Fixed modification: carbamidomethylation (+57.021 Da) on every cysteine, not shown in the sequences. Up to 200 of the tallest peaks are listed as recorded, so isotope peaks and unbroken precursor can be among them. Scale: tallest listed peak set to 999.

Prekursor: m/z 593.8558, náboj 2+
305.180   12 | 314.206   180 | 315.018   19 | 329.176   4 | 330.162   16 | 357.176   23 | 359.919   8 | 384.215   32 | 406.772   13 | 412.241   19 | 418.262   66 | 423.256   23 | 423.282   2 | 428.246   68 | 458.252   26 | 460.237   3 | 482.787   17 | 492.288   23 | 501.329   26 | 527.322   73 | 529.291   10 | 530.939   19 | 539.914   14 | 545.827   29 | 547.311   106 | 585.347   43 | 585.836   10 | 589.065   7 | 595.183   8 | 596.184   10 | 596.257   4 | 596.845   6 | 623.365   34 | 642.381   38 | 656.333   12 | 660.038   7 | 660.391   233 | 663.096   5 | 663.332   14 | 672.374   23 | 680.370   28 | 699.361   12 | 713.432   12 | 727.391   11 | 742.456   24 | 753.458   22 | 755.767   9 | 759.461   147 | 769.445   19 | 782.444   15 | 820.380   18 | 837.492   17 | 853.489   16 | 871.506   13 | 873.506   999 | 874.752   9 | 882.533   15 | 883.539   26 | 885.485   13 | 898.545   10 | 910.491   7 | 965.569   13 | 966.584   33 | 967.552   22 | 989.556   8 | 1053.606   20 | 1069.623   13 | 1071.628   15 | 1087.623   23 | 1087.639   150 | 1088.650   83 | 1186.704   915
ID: VK(hib)NVLELTGK
How sure: 90%
Molecular formula: C53H95N13O17 | Mass error: +0.1 ppm | Share of listed intensity explained: 81% | Backbone bonds with an ion: 8 of 9 | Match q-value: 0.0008 | Source protein: Glutamine amidotransferase-like class 1 domain-containing protein 3, mitochondrial (Gatd3, Q9D172) | Protein positions: 257-266 | Organism: Mus musculus | Precursor neutral mass: 1185.697 Da | Residues whose order the peaks leave open: G9-K10
Explained peaks: y3 (305.18), b2 (314.21), y4 (418.26), b3 (428.25), b8(2+) (492.29), b4 (527.32), y5-H2O (529.29), y5 (547.31), prec-NH3(2+) (585.35), b5-NH3 (623.37), y6-H2O (642.38), y6 (660.39), y7 (759.46), b6 (769.45), y8 (873.51), b7 (882.53), b8-H2O (965.57), y9-H2O (1069.62), y9 (1087.64), y9 isotope (1088.65), prec (1186.70)

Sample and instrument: Sample organism: Mus musculus. Recorded for this sample: material: kidney. The proteins were cleaved with trypsin. Run on timsTOF Pro. Fragments with a clear isotope pattern were recalculated as singly charged ions.